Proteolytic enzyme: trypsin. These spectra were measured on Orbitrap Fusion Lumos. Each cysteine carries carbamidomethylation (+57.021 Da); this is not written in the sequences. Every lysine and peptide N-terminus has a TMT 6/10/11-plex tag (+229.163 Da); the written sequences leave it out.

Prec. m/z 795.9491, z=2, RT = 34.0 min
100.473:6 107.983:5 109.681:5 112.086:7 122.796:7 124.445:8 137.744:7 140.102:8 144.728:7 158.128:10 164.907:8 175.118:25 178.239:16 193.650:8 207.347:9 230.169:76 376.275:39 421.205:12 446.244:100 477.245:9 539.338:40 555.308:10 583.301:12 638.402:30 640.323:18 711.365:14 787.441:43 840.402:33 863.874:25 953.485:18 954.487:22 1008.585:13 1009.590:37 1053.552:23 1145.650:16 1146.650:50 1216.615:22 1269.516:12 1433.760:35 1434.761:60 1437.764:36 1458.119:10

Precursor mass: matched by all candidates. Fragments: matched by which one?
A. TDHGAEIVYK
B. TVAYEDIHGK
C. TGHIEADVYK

A fits best. b and y ions matched in the spectrum: 12 for A, 1 for B and 5 for C.

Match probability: 0.99
Fragment matches: intact tag 230.169; y1 376.275; b2 446.244; b7²⁺ 477.245; y2 539.338; a3 555.308; b3 583.301; y3 638.402; b4 640.323; b5 711.365; prec-NH3²⁺ 787.441; b6 840.402; b7 953.485; y7 1008.585; y8 1145.650